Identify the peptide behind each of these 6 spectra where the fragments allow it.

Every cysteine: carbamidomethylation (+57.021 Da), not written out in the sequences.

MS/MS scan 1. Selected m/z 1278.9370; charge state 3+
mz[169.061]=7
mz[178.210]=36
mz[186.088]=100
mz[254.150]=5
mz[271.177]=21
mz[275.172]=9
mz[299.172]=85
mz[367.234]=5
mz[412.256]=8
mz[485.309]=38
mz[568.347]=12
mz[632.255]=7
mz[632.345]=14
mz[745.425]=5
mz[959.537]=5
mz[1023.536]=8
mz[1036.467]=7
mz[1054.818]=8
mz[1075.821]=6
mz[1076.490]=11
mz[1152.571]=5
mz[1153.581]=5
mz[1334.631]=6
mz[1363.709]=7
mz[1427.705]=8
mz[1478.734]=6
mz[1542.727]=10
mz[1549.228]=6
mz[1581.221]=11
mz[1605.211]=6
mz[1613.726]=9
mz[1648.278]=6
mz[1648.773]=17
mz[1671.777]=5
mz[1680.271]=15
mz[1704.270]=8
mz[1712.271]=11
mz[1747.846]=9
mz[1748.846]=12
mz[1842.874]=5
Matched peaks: -
Rank 1: no peptide assigned

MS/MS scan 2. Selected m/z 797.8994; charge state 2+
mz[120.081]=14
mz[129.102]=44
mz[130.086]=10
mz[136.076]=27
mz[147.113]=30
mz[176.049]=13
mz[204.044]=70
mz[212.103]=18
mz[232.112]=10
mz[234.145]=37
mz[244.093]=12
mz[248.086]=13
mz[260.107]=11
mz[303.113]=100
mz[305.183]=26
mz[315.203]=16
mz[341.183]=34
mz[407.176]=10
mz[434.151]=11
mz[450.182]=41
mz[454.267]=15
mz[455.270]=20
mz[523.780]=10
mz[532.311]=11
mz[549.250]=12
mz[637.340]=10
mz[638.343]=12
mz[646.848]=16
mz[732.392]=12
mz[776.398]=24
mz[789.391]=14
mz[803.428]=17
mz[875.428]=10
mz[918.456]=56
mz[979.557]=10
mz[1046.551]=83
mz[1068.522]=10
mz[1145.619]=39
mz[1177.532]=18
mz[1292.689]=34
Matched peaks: y1 = 147.113; y2 = 234.145; y3 = 305.183; y5 = 532.311; y7 = 732.392; y8 = 803.428; y9 = 918.456; y10 = 1046.551; y10²⁺ = 523.780; y11 = 1145.619; y12 = 1292.689; y12²⁺ = 646.848; y1-H2O = 129.102; y1-NH3 = 130.086; internal EN = 244.093; imm F = 120.081
Rank 1: (ac)-CVFVKDAAENIASK isolated at M+1 (99%)
Residues the ladder does not order: C1-V2, A8-E9, N10-I11

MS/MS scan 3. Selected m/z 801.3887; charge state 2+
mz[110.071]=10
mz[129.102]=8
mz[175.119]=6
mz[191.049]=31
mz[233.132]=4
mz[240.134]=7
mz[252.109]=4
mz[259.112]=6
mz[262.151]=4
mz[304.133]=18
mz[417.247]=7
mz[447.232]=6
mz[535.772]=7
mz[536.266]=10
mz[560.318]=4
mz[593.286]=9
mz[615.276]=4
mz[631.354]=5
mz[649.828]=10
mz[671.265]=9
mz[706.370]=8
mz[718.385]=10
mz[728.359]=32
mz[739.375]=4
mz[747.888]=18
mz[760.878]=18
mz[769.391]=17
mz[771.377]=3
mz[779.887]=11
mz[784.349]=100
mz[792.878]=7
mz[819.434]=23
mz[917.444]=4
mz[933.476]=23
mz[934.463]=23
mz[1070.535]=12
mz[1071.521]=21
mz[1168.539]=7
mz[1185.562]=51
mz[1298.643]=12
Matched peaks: -
Rank 1: no reliable match

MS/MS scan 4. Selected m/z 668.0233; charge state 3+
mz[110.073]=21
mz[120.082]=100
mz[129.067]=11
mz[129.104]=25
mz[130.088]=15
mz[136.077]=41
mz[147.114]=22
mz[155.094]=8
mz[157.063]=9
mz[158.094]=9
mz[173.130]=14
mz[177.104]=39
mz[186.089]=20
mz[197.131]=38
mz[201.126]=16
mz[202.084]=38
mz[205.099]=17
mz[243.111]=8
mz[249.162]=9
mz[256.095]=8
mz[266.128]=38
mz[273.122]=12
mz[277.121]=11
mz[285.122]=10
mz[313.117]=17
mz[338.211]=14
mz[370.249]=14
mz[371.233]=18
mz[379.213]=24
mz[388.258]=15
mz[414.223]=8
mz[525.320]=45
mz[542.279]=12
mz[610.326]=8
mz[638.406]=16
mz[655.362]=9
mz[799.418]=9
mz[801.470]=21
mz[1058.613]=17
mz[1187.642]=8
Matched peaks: -
Rank 1: no peptide assigned

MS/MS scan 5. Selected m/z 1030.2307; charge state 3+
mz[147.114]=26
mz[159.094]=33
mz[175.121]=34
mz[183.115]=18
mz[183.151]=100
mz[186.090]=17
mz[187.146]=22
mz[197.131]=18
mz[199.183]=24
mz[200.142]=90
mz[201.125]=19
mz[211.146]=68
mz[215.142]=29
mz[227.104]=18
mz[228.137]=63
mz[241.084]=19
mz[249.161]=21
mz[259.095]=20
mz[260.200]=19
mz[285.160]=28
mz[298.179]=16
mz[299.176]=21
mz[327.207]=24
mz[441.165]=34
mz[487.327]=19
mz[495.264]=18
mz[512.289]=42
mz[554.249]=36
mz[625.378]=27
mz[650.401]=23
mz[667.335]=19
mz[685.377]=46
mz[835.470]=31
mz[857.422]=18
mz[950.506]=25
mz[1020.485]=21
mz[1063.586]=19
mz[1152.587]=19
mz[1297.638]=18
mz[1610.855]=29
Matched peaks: -
Rank 1: none found

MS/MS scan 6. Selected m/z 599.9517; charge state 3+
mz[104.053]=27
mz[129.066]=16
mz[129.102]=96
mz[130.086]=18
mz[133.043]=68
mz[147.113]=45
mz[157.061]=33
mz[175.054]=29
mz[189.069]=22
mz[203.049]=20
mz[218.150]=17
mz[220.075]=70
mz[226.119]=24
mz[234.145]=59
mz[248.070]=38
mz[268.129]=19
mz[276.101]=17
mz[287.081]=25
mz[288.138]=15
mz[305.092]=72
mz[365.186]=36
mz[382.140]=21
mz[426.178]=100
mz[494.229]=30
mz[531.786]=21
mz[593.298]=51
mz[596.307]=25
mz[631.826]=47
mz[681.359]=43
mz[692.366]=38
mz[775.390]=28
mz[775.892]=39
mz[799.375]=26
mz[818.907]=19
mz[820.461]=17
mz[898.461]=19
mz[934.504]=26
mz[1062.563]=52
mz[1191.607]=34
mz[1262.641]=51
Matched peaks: y1 = 147.113; y2 = 234.145; y3 = 365.186; y4 = 494.229; y5 = 593.298; y6 = 692.366; y7 = 820.461; y8 = 934.504; y10 = 1062.563; y10²⁺ = 531.786; y11 = 1191.607; y11²⁺ = 596.307; y12 = 1262.641; y12²⁺ = 631.826; y13²⁺ = 681.359; y15²⁺ = 775.390; y16²⁺ = 818.907; b2 = 248.070; b3 = 305.092; y1-H2O = 129.102; y1-NH3 = 130.086; b3-H2O = 287.081; a1 = 133.043; a2 = 220.075; internal GA = 129.066; internal GM = 189.069; internal SGM = 276.101; internal GMV = 288.138; imm M = 104.053; y15²⁺ iso1 = 775.892
Rank 1: CSGMVAEGANKVVEMSK isolated at M+1 (99%)
Residues the ladder does not order: G8-A9

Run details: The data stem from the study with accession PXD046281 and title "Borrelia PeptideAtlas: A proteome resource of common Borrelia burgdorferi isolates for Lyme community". The sample analysed here came from Borreliella burgdorferi.